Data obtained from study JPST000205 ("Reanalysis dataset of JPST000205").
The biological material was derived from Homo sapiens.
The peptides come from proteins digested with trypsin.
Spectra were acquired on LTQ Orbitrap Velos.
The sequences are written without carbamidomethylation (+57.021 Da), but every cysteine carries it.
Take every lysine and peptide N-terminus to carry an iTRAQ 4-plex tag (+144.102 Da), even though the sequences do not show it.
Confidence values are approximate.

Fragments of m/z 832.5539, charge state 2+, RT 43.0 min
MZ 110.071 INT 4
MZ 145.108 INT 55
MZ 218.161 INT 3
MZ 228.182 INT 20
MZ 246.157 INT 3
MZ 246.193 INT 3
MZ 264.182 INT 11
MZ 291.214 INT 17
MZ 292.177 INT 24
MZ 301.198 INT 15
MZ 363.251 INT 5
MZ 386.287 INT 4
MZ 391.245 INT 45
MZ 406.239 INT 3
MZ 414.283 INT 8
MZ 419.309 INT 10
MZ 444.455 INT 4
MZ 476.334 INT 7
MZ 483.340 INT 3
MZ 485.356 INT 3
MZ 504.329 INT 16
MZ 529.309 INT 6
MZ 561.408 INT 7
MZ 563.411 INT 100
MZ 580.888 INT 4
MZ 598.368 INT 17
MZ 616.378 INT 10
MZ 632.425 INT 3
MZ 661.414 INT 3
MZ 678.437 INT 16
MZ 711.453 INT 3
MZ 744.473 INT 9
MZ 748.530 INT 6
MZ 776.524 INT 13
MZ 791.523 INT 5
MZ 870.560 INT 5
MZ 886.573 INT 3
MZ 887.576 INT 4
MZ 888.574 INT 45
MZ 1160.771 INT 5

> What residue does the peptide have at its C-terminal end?
The residue is lysine (K).

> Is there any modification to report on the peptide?
No.

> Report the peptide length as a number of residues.
Length: 9 residues.

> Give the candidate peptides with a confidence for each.
FVIKPIDKK (0.99)

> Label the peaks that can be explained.
- 291.214: y1
- 563.411: y2
- 678.437: y3
- 791.523: y4
- 888.574: y5
- 1160.771: y6
- 580.888: y6^2+
- 292.177: b1
- 391.245: b2
- 504.329: b3
- 776.524: b4
- 661.414: y3-NH3
- 870.560: y5-H2O
- 264.182: a1
- 363.251: a2
- 476.334: a3
- 748.530: a4
- 386.287: IK internal
- 483.340: IKP internal
- 485.356: VIK internal
- 598.368: KPID internal
- 145.108: whole tag

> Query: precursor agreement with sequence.
A theoretical m/z of 832.5515 puts the error at +2.9 ppm.

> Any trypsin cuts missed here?
The peptide has 1, after K8.

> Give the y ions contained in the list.
y1, y2, y3, y4, y5 and y6.